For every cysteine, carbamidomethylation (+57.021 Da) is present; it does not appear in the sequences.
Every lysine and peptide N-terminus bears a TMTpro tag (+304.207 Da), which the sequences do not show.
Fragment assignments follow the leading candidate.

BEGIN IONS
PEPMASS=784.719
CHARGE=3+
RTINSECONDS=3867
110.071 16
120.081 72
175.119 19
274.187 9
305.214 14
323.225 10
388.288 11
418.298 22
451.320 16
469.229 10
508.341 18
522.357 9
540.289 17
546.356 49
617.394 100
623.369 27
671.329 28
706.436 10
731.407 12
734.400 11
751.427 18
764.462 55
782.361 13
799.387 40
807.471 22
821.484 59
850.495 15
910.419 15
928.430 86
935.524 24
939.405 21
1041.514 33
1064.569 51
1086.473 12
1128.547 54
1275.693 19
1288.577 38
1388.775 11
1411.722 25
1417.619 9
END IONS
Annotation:
  175.119 y1
  274.187 y2
  540.289 y4
  671.329 y5
  799.387 y6
  928.430 y7
  1041.514 y8
  1128.547 y9
  1288.577 y10
  1417.619 y11
  418.298 b1
  546.356 b2
  617.394 b3
  764.462 b4
  821.484 b5
  935.524 b6
  1064.569 b7
  782.361 y6-NH3
  910.419 y7-H2O
  110.071 immonium H
  120.081 immonium F
  305.214 whole tag
What it could be:
* LQAFGNECSIEQMEHVR [99%]
Mods: only the fixed ones | Formula: C93[13C]7H159N27[15N]2O32S2 | Monoisotopic mass: 2351.1323 Da | Share of listed intensity explained: 75% | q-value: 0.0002 | Precursor neutral mass: 2351.135 Da | Order not fixed by the main ion series: E14-H15

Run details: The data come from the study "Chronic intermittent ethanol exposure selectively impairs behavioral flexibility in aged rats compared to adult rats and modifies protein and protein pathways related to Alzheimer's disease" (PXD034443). Sample organism: Rattus norvegicus. Recorded for this sample: material: hippocampus; time: young adult (8 weeks old at start); tmt mix: ethanol gavage and water gavage rats; fraction: 21. The enzyme used for digestion was trypsin. Instrument | Q Exactive HF.